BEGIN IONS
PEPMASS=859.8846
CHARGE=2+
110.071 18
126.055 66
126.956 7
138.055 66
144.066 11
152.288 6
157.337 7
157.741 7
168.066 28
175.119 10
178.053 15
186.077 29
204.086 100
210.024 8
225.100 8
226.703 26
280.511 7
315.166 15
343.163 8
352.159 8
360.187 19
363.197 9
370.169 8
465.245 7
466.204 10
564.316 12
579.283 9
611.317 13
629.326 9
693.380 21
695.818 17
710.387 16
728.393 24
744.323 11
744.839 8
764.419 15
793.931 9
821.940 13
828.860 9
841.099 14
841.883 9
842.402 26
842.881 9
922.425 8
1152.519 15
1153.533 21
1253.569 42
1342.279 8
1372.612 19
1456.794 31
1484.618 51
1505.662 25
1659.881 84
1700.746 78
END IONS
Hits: {"NVDHTTENEDELFR": "99%"}
Mods: none; Explained intensity: 16%; Cleavages seen: 7 of 13; Taxon: Homo sapiens; Neutral mass: 1717.755 Da; Specificity: one end was not made by the enzyme
Annotated peaks: 1253.569 y(10) | 1505.662 y(12) | 1372.612 y(11)-H2O | 110.071 imm(H) | 695.818 y(11)^2 | 1152.519 y(9) | 564.316 y(4) | 744.323 y(12)-H2O^2 | 175.119 y(1) | 466.204 b(4) | 922.425 y(7)

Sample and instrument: Sample origin: Homo sapiens. Experimental condition: material: cell lysate immunoprecipitate; genotype: USP20-Flag overexpression; treatment: control IgG pull-down. Proteins were proteolysed with trypsin. Measured on Orbitrap Exploris 480. Processing: isotope clusters collapsed and converted to charge 1; other peaks left as measured.